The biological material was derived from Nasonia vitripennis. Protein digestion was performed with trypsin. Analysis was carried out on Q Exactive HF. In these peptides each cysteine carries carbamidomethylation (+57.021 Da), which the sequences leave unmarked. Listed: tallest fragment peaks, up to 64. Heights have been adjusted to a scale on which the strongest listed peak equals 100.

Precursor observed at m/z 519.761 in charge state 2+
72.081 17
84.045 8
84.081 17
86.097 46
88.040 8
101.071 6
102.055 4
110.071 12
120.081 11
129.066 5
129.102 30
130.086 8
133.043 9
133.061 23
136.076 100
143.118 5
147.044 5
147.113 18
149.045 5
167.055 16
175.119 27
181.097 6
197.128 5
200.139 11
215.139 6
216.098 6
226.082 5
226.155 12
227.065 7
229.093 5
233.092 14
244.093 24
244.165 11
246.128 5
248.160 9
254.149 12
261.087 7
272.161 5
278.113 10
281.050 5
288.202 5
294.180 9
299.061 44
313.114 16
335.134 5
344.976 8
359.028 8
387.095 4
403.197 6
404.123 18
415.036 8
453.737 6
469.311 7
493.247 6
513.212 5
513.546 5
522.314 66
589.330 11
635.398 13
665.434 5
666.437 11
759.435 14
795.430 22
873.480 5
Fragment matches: y4 = 522.314, imm. L/I = 86.097, y1 = 175.119, b2 = 244.093, y6 = 795.430, b3 = 404.123, y5 = 635.398, imm. H = 110.071, imm. C(cam) = 133.043, a1 = 88.040, imm. Q-17 = 84.045, b2-17 = 227.065, y7-17^2+ = 453.737, imm. Q = 101.071, a2 = 216.098, b2-18 = 226.082, y2 = 288.202, b3-17 = 387.095
Putative IDs:
1) DQCLPHIR, 0.99
Elemental formula: C43H71N15O13S
Intensity explained: 35%
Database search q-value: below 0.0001
Protein match: Peptidoglycan-recognition protein (A0A7M7PV61)
Taxon: Nasonia vitripennis
Probably co-isolated: YNGINNITK [z=2] - y1 = 147.113, y2 = 248.160, b2 = 278.113, b3 = 335.134, y5 = 589.330, y7 = 759.435, y8 = 873.480